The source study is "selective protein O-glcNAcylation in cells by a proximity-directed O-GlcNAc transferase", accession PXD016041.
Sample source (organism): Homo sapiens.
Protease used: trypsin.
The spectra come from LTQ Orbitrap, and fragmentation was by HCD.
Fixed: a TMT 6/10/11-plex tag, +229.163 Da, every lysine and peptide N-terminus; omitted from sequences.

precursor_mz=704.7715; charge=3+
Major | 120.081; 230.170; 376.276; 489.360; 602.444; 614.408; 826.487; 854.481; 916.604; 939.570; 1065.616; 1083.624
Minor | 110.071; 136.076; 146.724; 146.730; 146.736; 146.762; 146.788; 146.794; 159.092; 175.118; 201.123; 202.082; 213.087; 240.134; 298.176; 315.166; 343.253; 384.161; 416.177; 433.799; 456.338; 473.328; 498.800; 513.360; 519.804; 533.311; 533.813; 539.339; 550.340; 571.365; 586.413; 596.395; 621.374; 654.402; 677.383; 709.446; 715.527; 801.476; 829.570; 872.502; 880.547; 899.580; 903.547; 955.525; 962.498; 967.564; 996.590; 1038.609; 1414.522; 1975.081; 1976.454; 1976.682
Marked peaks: 376.28 = y1+ | 489.36 = y2+ | 602.44 = y3+ | 715.53 = y4+ | 829.57 = y5+ | 916.60 = y6+ | 343.25 = b1+ | 456.34 = b2+ | 513.36 = b3+ | 614.41 = b4+ | 826.49 = b6+ | 939.57 = b7+ | 996.59 = b8+ | 1083.62 = b9+ | 899.58 = y6-NH3+ | 596.40 = b4-H2O+ | 1065.62 = b9-H2O+ | 586.41 = a4+ | 201.12 = internal-SI | 202.08 = internal-SN | 213.09 = internal-PD | 315.17 = internal-ISN | 230.17 = cleaved tag
Proposed sequence: LLGTPDIGSISNLLIK, 0.99
Modifications: only the fixed ones | Mass error: -2.1 ppm | Backbone bonds with an ion: 14 of 15 | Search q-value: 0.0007 | From protein: Histone-lysine N-methyltransferase 2A (KMT2A, Q03164) | Protein positions: 3369-3384 | Taxon: Homo sapiens | Measured neutral mass: 2111.293 Da | Residues whose order the peaks leave open: P5-D6